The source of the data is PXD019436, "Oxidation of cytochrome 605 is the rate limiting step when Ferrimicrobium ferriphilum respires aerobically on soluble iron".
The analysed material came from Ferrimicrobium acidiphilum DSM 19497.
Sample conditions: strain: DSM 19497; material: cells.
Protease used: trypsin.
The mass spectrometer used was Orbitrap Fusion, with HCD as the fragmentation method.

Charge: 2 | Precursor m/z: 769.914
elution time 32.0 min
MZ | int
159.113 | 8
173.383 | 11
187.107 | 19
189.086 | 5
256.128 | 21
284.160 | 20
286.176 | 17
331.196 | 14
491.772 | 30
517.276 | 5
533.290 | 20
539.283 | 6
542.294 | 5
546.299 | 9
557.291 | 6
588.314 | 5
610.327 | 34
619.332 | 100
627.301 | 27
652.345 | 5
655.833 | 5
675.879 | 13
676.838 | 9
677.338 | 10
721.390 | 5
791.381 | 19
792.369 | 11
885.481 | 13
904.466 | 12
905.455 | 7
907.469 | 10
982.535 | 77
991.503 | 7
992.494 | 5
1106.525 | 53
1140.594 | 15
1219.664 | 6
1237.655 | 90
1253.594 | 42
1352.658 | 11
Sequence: STIPGTPPTVAWPSK - 99%
Modified residues: none
Molecular formula: C71H111N17O21
Backbone bonds with an ion: 9 of 14
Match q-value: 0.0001
Taxon: Ferrimicrobium acidiphilum
Neutral mass: 1537.813 Da
Termini: one end was not made by the enzyme
Residues whose order the peaks leave open: S1-T2, P8-V10, P13-K15
Fragment assignments: y12^2 (619.33) | y12 (1237.66) | y9 (982.54) | y12-H2O^2 (610.33) | y9^2 (491.77) | PGT internal (256.13) | y10-H2O^2 (533.29) | b3-H2O (284.16) | y11 (1140.59) | y3 (331.20) | y8 (885.48) | y13^2 (675.88) | b6 (557.29) | b6-H2O (539.28) | y4 (517.28) | PPTVAW internal (652.35) | y5 (588.31) | y10^2 (542.29) | b2 (189.09)